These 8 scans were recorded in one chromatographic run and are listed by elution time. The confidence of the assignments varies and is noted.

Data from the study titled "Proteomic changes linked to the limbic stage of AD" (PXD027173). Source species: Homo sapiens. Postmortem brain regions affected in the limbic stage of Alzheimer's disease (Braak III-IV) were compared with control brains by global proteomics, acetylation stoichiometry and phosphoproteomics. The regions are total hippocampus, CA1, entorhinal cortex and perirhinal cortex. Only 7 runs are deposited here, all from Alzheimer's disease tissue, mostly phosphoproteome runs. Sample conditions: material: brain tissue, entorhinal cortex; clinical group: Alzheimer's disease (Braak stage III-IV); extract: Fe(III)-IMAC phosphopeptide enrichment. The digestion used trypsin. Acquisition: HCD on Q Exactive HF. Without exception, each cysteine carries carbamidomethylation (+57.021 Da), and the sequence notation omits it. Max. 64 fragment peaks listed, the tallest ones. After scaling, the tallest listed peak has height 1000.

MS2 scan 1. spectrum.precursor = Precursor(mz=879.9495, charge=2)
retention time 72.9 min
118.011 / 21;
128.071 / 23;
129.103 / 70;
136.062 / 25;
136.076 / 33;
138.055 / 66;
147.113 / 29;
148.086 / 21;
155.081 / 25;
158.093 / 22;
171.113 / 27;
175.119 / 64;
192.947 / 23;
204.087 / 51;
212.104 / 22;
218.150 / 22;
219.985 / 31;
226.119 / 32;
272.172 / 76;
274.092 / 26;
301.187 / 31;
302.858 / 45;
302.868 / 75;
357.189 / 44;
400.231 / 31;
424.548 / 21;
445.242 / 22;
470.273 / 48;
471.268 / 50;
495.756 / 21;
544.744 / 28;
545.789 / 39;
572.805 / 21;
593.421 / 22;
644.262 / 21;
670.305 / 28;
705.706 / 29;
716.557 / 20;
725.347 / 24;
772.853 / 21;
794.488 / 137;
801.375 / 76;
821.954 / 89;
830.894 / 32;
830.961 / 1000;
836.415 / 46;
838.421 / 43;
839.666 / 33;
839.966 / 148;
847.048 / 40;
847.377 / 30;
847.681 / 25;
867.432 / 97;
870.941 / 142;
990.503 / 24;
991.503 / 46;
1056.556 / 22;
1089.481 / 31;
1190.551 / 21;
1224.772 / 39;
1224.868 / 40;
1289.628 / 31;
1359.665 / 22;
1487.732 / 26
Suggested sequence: RAELPGSSS[Phospho]PLLAQPR
Probability correct: 70%
Lower-ranked matches: RAELPGS[Phospho]SSPLLAQPR (confidence 10%); RAELPGSS[Phospho]SPLLAQPR (confidence 5%)
Marked peaks for the leading candidate:
118.011 / 21 [none];
128.071 / 23 [none];
129.103 / 70 [none];
136.062 / 25 [none];
136.076 / 33 [none];
138.055 / 66 [none];
147.113 / 29 [none];
148.086 / 21 [none];
155.081 / 25 [int PG];
158.093 / 22 [y1-NH3+];
171.113 / 27 [none];
175.119 / 64 [y1+];
192.947 / 23 [none];
204.087 / 51 [none];
212.104 / 22 [none];
218.150 / 22 [none];
219.985 / 31 [none];
226.119 / 32 [int QP];
272.172 / 76 [y2+];
274.092 / 26 [none];
301.187 / 31 [none];
302.858 / 45 [none];
302.868 / 75 [none];
357.189 / 44 [b3+];
400.231 / 31 [y3+];
424.548 / 21 [none];
445.242 / 22 [none];
470.273 / 48 [b4+];
471.268 / 50 [y4+];
495.756 / 21 [none];
544.744 / 28 [none];
545.789 / 39 [none];
572.805 / 21 [none];
593.421 / 22 [none];
644.262 / 21 [none];
670.305 / 28 [none];
705.706 / 29 [none];
716.557 / 20 [none];
725.347 / 24 [none];
772.853 / 21 [none];
794.488 / 137 [y7+];
801.375 / 76 [none];
821.954 / 89 [none];
830.894 / 32 [none];
830.961 / 1000 [precursor-H3PO4++];
836.415 / 46 [none];
838.421 / 43 [none];
839.666 / 33 [none];
839.966 / 148 [none];
847.048 / 40 [none];
847.377 / 30 [none];
847.681 / 25 [none];
867.432 / 97 [b9-H3PO4+];
870.941 / 142 [precursor-H2O++];
990.503 / 24 [none];
991.503 / 46 [none];
1056.556 / 22 [none];
1089.481 / 31 [none];
1190.551 / 21 [none];
1224.772 / 39 [none];
1224.868 / 40 [none];
1289.628 / 31 [y12+];
1359.665 / 22 [b13+];
1487.732 / 26 [b14+]

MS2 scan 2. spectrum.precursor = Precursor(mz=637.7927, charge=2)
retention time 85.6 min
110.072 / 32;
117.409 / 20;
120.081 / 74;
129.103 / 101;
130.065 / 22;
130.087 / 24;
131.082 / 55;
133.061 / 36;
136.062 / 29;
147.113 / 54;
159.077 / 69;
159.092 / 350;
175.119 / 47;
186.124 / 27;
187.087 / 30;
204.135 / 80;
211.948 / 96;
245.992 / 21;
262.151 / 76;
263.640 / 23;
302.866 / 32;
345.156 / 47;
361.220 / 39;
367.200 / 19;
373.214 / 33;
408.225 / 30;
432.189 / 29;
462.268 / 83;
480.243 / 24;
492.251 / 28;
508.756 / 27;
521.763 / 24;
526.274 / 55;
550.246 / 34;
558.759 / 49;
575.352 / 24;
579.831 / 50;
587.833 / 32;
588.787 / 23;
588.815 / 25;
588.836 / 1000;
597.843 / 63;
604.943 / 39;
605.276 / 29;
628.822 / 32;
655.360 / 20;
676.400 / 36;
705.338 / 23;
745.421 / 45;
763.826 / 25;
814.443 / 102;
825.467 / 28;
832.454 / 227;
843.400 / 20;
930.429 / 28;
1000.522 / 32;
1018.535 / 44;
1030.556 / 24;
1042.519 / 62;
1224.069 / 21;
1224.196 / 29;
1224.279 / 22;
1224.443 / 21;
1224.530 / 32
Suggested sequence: SAWSS[Phospho]TLTVSR
Probability correct: 98%
Lower-ranked matches: none close
Marked peaks:
110.072 / 32 [none];
117.409 / 20 [none];
120.081 / 74 [none];
129.103 / 101 [none];
130.065 / 22 [none];
130.087 / 24 [none];
131.082 / 55 [a2+];
133.061 / 36 [none];
136.062 / 29 [none];
147.113 / 54 [none];
159.077 / 69 [b2+];
159.092 / 350 [imm(W)];
175.119 / 47 [y1+];
186.124 / 27 [none];
187.087 / 30 [none];
204.135 / 80 [none];
211.948 / 96 [none];
245.992 / 21 [none];
262.151 / 76 [y2+];
263.640 / 23 [none];
302.866 / 32 [none];
345.156 / 47 [b3+];
361.220 / 39 [y3+];
367.200 / 19 [none];
373.214 / 33 [y7-H3PO4++];
408.225 / 30 [none];
432.189 / 29 [b4+];
462.268 / 83 [y4+];
480.243 / 24 [none];
492.251 / 28 [none];
508.756 / 27 [none];
521.763 / 24 [none];
526.274 / 55 [none];
550.246 / 34 [y9-NH3++];
558.759 / 49 [y9++];
575.352 / 24 [y5+];
579.831 / 50 [none];
587.833 / 32 [none];
588.787 / 23 [none];
588.815 / 25 [none];
588.836 / 1000 [none];
597.843 / 63 [none];
604.943 / 39 [none];
605.276 / 29 [none];
628.822 / 32 [none];
655.360 / 20 [none];
676.400 / 36 [y6+];
705.338 / 23 [none];
745.421 / 45 [y7-H3PO4+];
763.826 / 25 [none];
814.443 / 102 [none];
825.467 / 28 [none];
832.454 / 227 [y8-H3PO4+];
843.400 / 20 [y7+];
930.429 / 28 [y8+];
1000.522 / 32 [none];
1018.535 / 44 [y9-H3PO4+];
1030.556 / 24 [none];
1042.519 / 62 [none];
1224.069 / 21 [none];
1224.196 / 29 [none];
1224.279 / 22 [none];
1224.443 / 21 [none];
1224.530 / 32 [none]

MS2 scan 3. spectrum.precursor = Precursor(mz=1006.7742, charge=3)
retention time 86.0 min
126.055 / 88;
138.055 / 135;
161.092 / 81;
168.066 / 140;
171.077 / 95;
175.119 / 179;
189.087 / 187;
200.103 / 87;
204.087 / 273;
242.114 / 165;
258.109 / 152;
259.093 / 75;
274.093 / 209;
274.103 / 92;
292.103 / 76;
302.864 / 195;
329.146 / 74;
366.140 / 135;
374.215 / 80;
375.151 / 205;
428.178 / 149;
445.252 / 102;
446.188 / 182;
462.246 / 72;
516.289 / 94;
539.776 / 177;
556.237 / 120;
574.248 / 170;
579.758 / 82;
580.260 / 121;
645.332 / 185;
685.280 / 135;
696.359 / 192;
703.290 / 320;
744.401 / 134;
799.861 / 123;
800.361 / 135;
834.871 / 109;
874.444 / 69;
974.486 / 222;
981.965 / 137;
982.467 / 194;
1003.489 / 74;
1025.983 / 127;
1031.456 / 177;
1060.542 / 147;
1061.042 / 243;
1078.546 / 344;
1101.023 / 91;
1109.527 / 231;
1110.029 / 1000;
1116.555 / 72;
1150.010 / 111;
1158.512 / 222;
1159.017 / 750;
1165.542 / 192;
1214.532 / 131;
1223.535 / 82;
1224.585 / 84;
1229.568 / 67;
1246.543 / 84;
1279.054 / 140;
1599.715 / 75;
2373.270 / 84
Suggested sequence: TSADAQEPASPVVS[Phospho]PQQS[Phospho]PPTSPHTWR
Probability correct: 70%
Lower-ranked matches: TSADAQEPASPVVS[Phospho]PQQSPPTS[Phospho]PHTWR (confidence 15%)
Marked peaks for the leading candidate:
126.055 / 88 [none];
138.055 / 135 [none];
161.092 / 81 [a2+];
168.066 / 140 [none];
171.077 / 95 [b2-H2O+];
175.119 / 179 [y1+];
189.087 / 187 [b2+];
200.103 / 87 [none];
204.087 / 273 [none];
242.114 / 165 [b3-H2O+];
258.109 / 152 [int ADA];
259.093 / 75 [none];
274.093 / 209 [none];
274.103 / 92 [int SAD];
292.103 / 76 [none];
302.864 / 195 [none];
329.146 / 74 [int AQE];
366.140 / 135 [int VVS[Phospho]];
374.215 / 80 [none];
375.151 / 205 [b4+];
428.178 / 149 [b5-H2O+];
445.252 / 102 [none];
446.188 / 182 [b5+];
462.246 / 72 [y3+];
516.289 / 94 [none];
539.776 / 177 [y9++];
556.237 / 120 [b6-H2O+];
574.248 / 170 [b6+];
579.758 / 82 [none];
580.260 / 121 [none];
645.332 / 185 [none];
685.280 / 135 [b7-H2O+];
696.359 / 192 [y5+];
703.290 / 320 [b7+];
744.401 / 134 [none];
799.861 / 123 [y13++];
800.361 / 135 [y13++ iso1];
834.871 / 109 [none];
874.444 / 69 [none];
974.486 / 222 [none];
981.965 / 137 [y17-H3PO4++];
982.467 / 194 [y17-H3PO4++ iso1];
1003.489 / 74 [none];
1025.983 / 127 [none];
1031.456 / 177 [none];
1060.542 / 147 [y9-H2O+];
1061.042 / 243 [none];
1078.546 / 344 [y9+];
1101.023 / 91 [none];
1109.527 / 231 [y20-H3PO4++];
1110.029 / 1000 [none];
1116.555 / 72 [none];
1150.010 / 111 [y20-NH3++];
1158.512 / 222 [y20++];
1159.017 / 750 [none];
1165.542 / 192 [none];
1214.532 / 131 [y21-NH3++];
1223.535 / 82 [none];
1224.585 / 84 [none];
1229.568 / 67 [none];
1246.543 / 84 [none];
1279.054 / 140 [none];
1599.715 / 75 [none];
2373.270 / 84 [none]

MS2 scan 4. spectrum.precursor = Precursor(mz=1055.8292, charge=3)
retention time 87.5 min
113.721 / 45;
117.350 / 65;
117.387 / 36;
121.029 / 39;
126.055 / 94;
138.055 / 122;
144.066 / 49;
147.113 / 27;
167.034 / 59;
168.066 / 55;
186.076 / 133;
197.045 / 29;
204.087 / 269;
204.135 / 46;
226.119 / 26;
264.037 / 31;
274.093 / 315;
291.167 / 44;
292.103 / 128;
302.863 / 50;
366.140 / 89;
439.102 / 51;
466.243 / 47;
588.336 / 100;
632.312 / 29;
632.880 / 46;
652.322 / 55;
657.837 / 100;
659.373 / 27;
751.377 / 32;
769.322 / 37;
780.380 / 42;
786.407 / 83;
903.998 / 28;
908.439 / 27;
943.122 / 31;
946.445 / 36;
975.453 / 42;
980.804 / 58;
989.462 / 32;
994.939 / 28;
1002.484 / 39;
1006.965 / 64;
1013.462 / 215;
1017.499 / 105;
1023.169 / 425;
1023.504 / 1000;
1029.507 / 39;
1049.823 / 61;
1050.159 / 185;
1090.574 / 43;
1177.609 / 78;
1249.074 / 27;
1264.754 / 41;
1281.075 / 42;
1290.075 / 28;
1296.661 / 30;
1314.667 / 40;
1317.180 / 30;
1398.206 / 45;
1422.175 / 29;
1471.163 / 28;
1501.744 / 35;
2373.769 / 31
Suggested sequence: AAVSHWQQQS[Phospho]YLDSGIHSGATTTAPSLSGK
Probability correct: 75%
Lower-ranked matches: AAVSHWQQQSY[Phospho]LDSGIHSGATTTAPSLSGK (confidence 15%)
Marked peaks for the leading candidate:
113.721 / 45 [none];
117.350 / 65 [none];
117.387 / 36 [none];
121.029 / 39 [none];
126.055 / 94 [none];
138.055 / 122 [none];
144.066 / 49 [none];
147.113 / 27 [y1+];
167.034 / 59 [none];
168.066 / 55 [none];
186.076 / 133 [none];
197.045 / 29 [none];
204.087 / 269 [none];
204.135 / 46 [y2+];
226.119 / 26 [none];
264.037 / 31 [none];
274.093 / 315 [none];
291.167 / 44 [y3+];
292.103 / 128 [none];
302.863 / 50 [none];
366.140 / 89 [none];
439.102 / 51 [none];
466.243 / 47 [b5+];
588.336 / 100 [y6+];
632.312 / 29 [none];
632.880 / 46 [none];
652.322 / 55 [b6+];
657.837 / 100 [y14++];
659.373 / 27 [y7+];
751.377 / 32 [none];
769.322 / 37 [none];
780.380 / 42 [b7+];
786.407 / 83 [y17++];
903.998 / 28 [none];
908.439 / 27 [b8+];
943.122 / 31 [none];
946.445 / 36 [none];
975.453 / 42 [y27+++];
980.804 / 58 [none];
989.462 / 32 [b18-H3PO4++];
994.939 / 28 [b17++];
1002.484 / 39 [none];
1006.965 / 64 [none];
1013.462 / 215 [none];
1017.499 / 105 [none];
1023.169 / 425 [precursor-H3PO4+++];
1023.504 / 1000 [precursor-H3PO4+++ iso1];
1029.507 / 39 [none];
1049.823 / 61 [precursor-H2O+++];
1050.159 / 185 [precursor-NH3+++];
1090.574 / 43 [y12+];
1177.609 / 78 [y13+];
1249.074 / 27 [y24-NH3++];
1264.754 / 41 [none];
1281.075 / 42 [none];
1290.075 / 28 [none];
1296.661 / 30 [y14-H2O+];
1314.667 / 40 [y14+];
1317.180 / 30 [none];
1398.206 / 45 [none];
1422.175 / 29 [none];
1471.163 / 28 [none];
1501.744 / 35 [none];
2373.769 / 31 [none]

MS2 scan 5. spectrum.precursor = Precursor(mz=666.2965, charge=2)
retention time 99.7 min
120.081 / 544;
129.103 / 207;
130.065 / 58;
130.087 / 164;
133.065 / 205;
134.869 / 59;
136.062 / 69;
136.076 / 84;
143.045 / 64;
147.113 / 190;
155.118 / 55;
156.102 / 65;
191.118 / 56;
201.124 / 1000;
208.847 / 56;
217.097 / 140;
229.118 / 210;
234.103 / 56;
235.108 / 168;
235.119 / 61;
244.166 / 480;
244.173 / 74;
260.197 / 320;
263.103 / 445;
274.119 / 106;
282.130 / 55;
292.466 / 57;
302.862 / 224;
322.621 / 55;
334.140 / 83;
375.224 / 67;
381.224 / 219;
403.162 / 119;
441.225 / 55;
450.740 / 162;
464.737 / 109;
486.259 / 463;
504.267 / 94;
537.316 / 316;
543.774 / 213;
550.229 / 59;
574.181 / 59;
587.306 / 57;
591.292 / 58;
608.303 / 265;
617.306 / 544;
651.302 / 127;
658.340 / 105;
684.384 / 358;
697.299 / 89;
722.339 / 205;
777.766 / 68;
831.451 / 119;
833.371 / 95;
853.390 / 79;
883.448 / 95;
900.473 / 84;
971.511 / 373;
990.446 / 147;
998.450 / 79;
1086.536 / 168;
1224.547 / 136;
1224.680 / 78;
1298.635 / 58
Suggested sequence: FDAS[Phospho]FFGVHPK
Probability correct: 99%
Lower-ranked matches: none close
Marked peaks:
120.081 / 544 [imm(F)];
129.103 / 207 [y1-H2O+];
130.065 / 58 [none];
130.087 / 164 [y1-NH3+];
133.065 / 205 [none];
134.869 / 59 [none];
136.062 / 69 [none];
136.076 / 84 [none];
143.045 / 64 [none];
147.113 / 190 [y1+];
155.118 / 55 [none];
156.102 / 65 [none];
191.118 / 56 [none];
201.124 / 1000 [none];
208.847 / 56 [none];
217.097 / 140 [none];
229.118 / 210 [none];
234.103 / 56 [none];
235.108 / 168 [a2+];
235.119 / 61 [int HP];
244.166 / 480 [y2+];
244.173 / 74 [none];
260.197 / 320 [none];
263.103 / 445 [b2+];
274.119 / 106 [none];
282.130 / 55 [none];
292.466 / 57 [none];
302.862 / 224 [none];
322.621 / 55 [none];
334.140 / 83 [b3+];
375.224 / 67 [none];
381.224 / 219 [y3+];
403.162 / 119 [b4-H3PO4+];
441.225 / 55 [int FGVH];
450.740 / 162 [y8-H3PO4++];
464.737 / 109 [none];
486.259 / 463 [y9-H3PO4++];
504.267 / 94 [none];
537.316 / 316 [y5+];
543.774 / 213 [y10-H3PO4++];
550.229 / 59 [b5-H3PO4+];
574.181 / 59 [none];
587.306 / 57 [none];
591.292 / 58 [none];
608.303 / 265 [none];
617.306 / 544 [precursor-H3PO4++];
651.302 / 127 [none];
658.340 / 105 [none];
684.384 / 358 [y6+];
697.299 / 89 [b6-H3PO4+];
722.339 / 205 [none];
777.766 / 68 [none];
831.451 / 119 [y7+];
833.371 / 95 [none];
853.390 / 79 [b8-H3PO4+];
883.448 / 95 [none];
900.473 / 84 [y8-H3PO4+];
971.511 / 373 [y9-H3PO4+];
990.446 / 147 [b9-H3PO4+];
998.450 / 79 [y8+];
1086.536 / 168 [y10-H3PO4+];
1224.547 / 136 [none];
1224.680 / 78 [none];
1298.635 / 58 [none]

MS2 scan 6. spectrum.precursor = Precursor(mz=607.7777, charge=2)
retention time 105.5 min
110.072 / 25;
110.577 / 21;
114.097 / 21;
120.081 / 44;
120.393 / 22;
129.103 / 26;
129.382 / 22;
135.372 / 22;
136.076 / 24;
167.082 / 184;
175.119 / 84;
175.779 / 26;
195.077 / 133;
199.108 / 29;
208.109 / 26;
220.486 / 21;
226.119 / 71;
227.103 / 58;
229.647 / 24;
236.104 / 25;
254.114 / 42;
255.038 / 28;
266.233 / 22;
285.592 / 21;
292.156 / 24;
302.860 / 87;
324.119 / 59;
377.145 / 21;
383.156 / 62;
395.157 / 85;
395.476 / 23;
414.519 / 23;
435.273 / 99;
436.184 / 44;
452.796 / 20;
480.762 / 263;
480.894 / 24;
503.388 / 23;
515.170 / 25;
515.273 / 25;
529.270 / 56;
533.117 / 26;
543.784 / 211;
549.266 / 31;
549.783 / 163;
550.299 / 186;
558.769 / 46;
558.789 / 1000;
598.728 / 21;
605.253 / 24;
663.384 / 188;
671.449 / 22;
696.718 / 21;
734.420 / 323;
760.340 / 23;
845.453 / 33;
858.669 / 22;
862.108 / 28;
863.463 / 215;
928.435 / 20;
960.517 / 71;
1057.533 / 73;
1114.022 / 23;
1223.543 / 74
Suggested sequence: SS[Phospho]PEALDFIR
Probability correct: 95%
Lower-ranked matches: none close
Marked peaks:
110.072 / 25 [none];
110.577 / 21 [none];
114.097 / 21 [none];
120.081 / 44 [imm(F)];
120.393 / 22 [none];
129.103 / 26 [none];
129.382 / 22 [none];
135.372 / 22 [none];
136.076 / 24 [none];
167.082 / 184 [none];
175.119 / 84 [y1+];
175.779 / 26 [none];
195.077 / 133 [none];
199.108 / 29 [int PE-CO];
208.109 / 26 [none];
220.486 / 21 [none];
226.119 / 71 [none];
227.103 / 58 [int PE];
229.647 / 24 [none];
236.104 / 25 [none];
254.114 / 42 [b3-H3PO4+];
255.038 / 28 [b2+];
266.233 / 22 [none];
285.592 / 21 [none];
292.156 / 24 [none];
302.860 / 87 [none];
324.119 / 59 [none];
377.145 / 21 [none];
383.156 / 62 [b4-H3PO4+];
395.157 / 85 [none];
395.476 / 23 [none];
414.519 / 23 [none];
435.273 / 99 [y3+];
436.184 / 44 [none];
452.796 / 20 [none];
480.762 / 263 [y8++];
480.894 / 24 [none];
503.388 / 23 [none];
515.170 / 25 [none];
515.273 / 25 [y9-H3PO4++];
529.270 / 56 [none];
533.117 / 26 [none];
543.784 / 211 [none];
549.266 / 31 [none];
549.783 / 163 [none];
550.299 / 186 [y4+];
558.769 / 46 [none];
558.789 / 1000 [precursor-H3PO4++];
598.728 / 21 [none];
605.253 / 24 [none];
663.384 / 188 [y5+];
671.449 / 22 [none];
696.718 / 21 [none];
734.420 / 323 [y6+];
760.340 / 23 [none];
845.453 / 33 [y7-H2O+];
858.669 / 22 [none];
862.108 / 28 [none];
863.463 / 215 [y7+];
928.435 / 20 [none];
960.517 / 71 [y8+];
1057.533 / 73 [none];
1114.022 / 23 [none];
1223.543 / 74 [none]

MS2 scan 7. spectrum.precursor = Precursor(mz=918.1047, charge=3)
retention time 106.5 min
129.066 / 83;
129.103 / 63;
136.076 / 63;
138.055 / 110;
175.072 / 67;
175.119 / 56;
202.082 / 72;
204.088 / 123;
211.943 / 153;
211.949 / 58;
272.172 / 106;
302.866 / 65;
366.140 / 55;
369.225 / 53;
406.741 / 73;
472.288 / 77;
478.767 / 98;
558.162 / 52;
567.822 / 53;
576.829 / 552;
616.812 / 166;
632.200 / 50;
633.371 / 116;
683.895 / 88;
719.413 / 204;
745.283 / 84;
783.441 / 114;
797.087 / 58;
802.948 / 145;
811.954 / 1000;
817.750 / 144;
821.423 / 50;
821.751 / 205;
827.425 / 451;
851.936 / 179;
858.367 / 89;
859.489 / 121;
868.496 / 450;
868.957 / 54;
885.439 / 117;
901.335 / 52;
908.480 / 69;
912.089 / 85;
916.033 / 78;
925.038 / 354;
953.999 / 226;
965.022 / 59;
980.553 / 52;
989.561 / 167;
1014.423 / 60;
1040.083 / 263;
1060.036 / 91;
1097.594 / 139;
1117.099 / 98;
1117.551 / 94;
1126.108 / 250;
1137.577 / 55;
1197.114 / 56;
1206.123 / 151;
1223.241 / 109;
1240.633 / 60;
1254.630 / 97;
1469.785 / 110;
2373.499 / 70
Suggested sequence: SSS[Phospho]CGDTELLGQATLPVGSPSRPLSR
Probability correct: 95%
Lower-ranked matches: none close
Marked peaks:
129.066 / 83 [none];
129.103 / 63 [none];
136.076 / 63 [none];
138.055 / 110 [none];
175.072 / 67 [b2+];
175.119 / 56 [y1+];
202.082 / 72 [none];
204.088 / 123 [none];
211.943 / 153 [none];
211.949 / 58 [none];
272.172 / 106 [none];
302.866 / 65 [none];
366.140 / 55 [none];
369.225 / 53 [none];
406.741 / 73 [y7++];
472.288 / 77 [y4+];
478.767 / 98 [y9++];
558.162 / 52 [none];
567.822 / 53 [y11-H2O++];
576.829 / 552 [y11++];
616.812 / 166 [none];
632.200 / 50 [none];
633.371 / 116 [y12++];
683.895 / 88 [y13++];
719.413 / 204 [y14++];
745.283 / 84 [none];
783.441 / 114 [y15++];
797.087 / 58 [none];
802.948 / 145 [y16-H2O++];
811.954 / 1000 [y16++];
817.750 / 144 [none];
821.423 / 50 [none];
821.751 / 205 [none];
827.425 / 451 [none];
851.936 / 179 [none];
858.367 / 89 [none];
859.489 / 121 [y17-H2O++];
868.496 / 450 [y17++];
868.957 / 54 [none];
885.439 / 117 [precursor-H3PO4+++];
901.335 / 52 [none];
908.480 / 69 [none];
912.089 / 85 [none];
916.033 / 78 [y18-H2O++];
925.038 / 354 [y18++];
953.999 / 226 [none];
965.022 / 59 [none];
980.553 / 52 [y19-H2O++];
989.561 / 167 [y19++];
1014.423 / 60 [none];
1040.083 / 263 [y20++];
1060.036 / 91 [none];
1097.594 / 139 [y21++];
1117.099 / 98 [y22-H2O++];
1117.551 / 94 [none];
1126.108 / 250 [y22++];
1137.577 / 55 [none];
1197.114 / 56 [none];
1206.123 / 151 [y23++];
1223.241 / 109 [none];
1240.633 / 60 [none];
1254.630 / 97 [none];
1469.785 / 110 [none];
2373.499 / 70 [none]

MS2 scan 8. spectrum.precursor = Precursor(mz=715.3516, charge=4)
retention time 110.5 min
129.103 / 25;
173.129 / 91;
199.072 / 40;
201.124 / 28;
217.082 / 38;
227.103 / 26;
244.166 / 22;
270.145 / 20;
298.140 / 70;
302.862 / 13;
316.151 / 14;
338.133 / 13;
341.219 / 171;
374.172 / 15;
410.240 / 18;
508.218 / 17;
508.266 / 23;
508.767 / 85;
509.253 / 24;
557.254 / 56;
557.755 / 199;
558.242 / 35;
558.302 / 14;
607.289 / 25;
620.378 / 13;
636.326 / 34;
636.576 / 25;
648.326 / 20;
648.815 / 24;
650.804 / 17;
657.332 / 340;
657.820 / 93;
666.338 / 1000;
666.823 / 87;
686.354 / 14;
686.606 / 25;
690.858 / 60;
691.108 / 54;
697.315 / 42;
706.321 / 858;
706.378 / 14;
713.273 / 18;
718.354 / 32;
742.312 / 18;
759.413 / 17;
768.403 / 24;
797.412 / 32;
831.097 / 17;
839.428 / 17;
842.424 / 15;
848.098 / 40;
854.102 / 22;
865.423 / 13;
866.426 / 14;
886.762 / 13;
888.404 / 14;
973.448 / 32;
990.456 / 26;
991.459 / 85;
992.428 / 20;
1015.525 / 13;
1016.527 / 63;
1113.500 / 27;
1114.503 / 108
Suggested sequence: SLS[Phospho]TSGESLYHVLGLDKNATSDDIKK
Probability correct: 25%
Lower-ranked matches: SLSTSGESLY[Phospho]HVLGLDKNATSDDIKK (confidence 20%); SLSTSGES[Phospho]LYHVLGLDKNATSDDIKK (confidence 15%); SLSTS[Phospho]GESLYHVLGLDKNATSDDIKK (confidence 10%)
Marked peaks for the leading candidate:
129.103 / 25 [y1-H2O+];
173.129 / 91 [a2+];
199.072 / 40 [none];
201.124 / 28 [b2+];
217.082 / 38 [none];
227.103 / 26 [none];
244.166 / 22 [none];
270.145 / 20 [b3-H3PO4+];
298.140 / 70 [none];
302.862 / 13 [none];
316.151 / 14 [none];
338.133 / 13 [none];
341.219 / 171 [none];
374.172 / 15 [none];
410.240 / 18 [none];
508.218 / 17 [none];
508.266 / 23 [none];
508.767 / 85 [none];
509.253 / 24 [none];
557.254 / 56 [none];
557.755 / 199 [none];
558.242 / 35 [none];
558.302 / 14 [none];
607.289 / 25 [none];
620.378 / 13 [none];
636.326 / 34 [none];
636.576 / 25 [none];
648.326 / 20 [none];
648.815 / 24 [none];
650.804 / 17 [none];
657.332 / 340 [none];
657.820 / 93 [none];
666.338 / 1000 [none];
666.823 / 87 [none];
686.354 / 14 [none];
686.606 / 25 [none];
690.858 / 60 [precursor-H3PO4++++];
691.108 / 54 [precursor-H3PO4++++ iso1];
697.315 / 42 [none];
706.321 / 858 [none];
706.378 / 14 [y19+++];
713.273 / 18 [none];
718.354 / 32 [none];
742.312 / 18 [none];
759.413 / 17 [y14++];
768.403 / 24 [y21+++];
797.412 / 32 [y22+++];
831.097 / 17 [y23+++];
839.428 / 17 [none];
842.424 / 15 [none];
848.098 / 40 [none];
854.102 / 22 [none];
865.423 / 13 [none];
866.426 / 14 [none];
886.762 / 13 [y24+++];
888.404 / 14 [none];
973.448 / 32 [none];
990.456 / 26 [none];
991.459 / 85 [none];
992.428 / 20 [none];
1015.525 / 13 [none];
1016.527 / 63 [none];
1113.500 / 27 [none];
1114.503 / 108 [none]